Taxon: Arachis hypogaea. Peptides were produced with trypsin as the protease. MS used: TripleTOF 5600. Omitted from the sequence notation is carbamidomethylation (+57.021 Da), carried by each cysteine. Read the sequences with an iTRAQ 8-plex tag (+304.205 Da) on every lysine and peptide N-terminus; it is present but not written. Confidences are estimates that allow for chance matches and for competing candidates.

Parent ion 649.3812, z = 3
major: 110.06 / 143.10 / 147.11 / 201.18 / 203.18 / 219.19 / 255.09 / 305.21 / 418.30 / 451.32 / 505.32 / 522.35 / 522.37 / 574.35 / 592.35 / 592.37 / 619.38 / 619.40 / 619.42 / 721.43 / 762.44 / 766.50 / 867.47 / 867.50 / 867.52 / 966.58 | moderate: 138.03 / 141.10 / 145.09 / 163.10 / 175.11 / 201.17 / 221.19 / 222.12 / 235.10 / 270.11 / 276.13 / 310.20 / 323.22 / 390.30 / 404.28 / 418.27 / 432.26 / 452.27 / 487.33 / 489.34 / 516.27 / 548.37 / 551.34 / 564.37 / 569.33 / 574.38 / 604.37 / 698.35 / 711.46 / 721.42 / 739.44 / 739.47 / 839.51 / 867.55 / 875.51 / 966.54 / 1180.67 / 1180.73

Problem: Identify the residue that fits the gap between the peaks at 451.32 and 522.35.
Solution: Subtraction gives 71.03, which matches the residue mass of alanine (A) (71.04).

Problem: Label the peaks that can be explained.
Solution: 451.32: y1 +K | 522.35: y2 +A | 619.40: y3 +P | 310.20: y3++ | 721.42: y10++ | 418.30: b1 +I | 505.32: b2 +S | 592.35: b3 +S | 739.44: b4 +F | 867.50: b5 +Q | 966.54: b6 +V | 1180.67: b8 +VD | 432.26: y5-H2O++ | 487.33: b2-H2O | 574.35: b3-H2O | 390.30: a1 | 564.37: a3 | 305.21: cleaved tag

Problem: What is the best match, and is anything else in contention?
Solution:
* ISSFQVVDFPAK (confident)

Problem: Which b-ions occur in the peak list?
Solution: b1, b2, b3, b4, b5, b6 and b8.

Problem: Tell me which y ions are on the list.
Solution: y1, y2, y3 and y10.

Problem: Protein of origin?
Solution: Uncharacterized protein (Ahy_A07g033568, A0A445C9V3), residues 851 to 862 (not unique: other genes encoding it, 6).

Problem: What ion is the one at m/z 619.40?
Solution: The peak at m/z 619.40 is the ion y3, which here means the last 3 residues (PAK), charge 1+.